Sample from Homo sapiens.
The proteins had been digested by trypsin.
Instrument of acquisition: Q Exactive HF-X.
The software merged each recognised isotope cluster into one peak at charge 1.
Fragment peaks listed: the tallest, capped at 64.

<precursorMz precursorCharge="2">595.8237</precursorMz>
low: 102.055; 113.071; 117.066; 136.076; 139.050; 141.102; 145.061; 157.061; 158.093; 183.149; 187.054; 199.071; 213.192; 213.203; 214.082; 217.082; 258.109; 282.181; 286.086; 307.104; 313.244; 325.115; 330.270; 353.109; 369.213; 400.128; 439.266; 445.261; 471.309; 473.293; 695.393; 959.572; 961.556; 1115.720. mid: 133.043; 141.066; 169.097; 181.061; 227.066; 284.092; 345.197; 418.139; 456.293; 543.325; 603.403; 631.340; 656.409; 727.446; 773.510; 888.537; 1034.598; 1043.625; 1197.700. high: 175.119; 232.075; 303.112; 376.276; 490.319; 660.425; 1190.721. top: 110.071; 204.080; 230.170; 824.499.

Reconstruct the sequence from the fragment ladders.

The precursor at m/z 595.8237 with charge 2+ has a neutral mass of 1189.633 Da.

Series: y; read from: C-terminus; start: water plus a proton (19.018):
y1 376.276: +357.258 = K(+229.16)
y2 490.319: +114.043 = N
y3 603.403: +113.084 = L/I
y4 660.425: +57.022 = G
y5 773.510: +113.085 = L/I
y6 888.537: +115.027 = D
y7 959.572: +71.035 = A
Step from the last y ion to MH+: 231.07 = possibly A + C(+57.02) (order not shown)

The b ladder begins at 1.007 (a proton) and is read from the N-terminus:
b2 232.075: +231.068 = possibly A + C(+57.02) (order not shown)
b3 303.112: +71.037 = A
b4 418.139: +115.027 = D

Result: [231.068]ADLGLNK[TMT6plex], incomplete where a mass is shown. Mass does not tell L from I, so L stands for either.

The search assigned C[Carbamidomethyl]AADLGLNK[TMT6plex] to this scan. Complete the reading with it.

C[Carbamidomethyl]A accounts for the 231.068 gap (calc. 231.068).
Whole peptide: calculated 1189.633 Da, measured 1189.633.

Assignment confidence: 0.99
Identified fragments: 133.043 is a1, 204.080 is a2, 230.170 is intact tag, 232.075 is b2, 258.109 is internal AAD, 303.112 is b3, 376.276 is y1, 400.128 is b4-H2O, 418.139 is b4, 473.293 is y2-NH3, 490.319 is y2, 603.403 is y3, 660.425 is y4, 773.510 is y5, 888.537 is y6, 959.572 is y7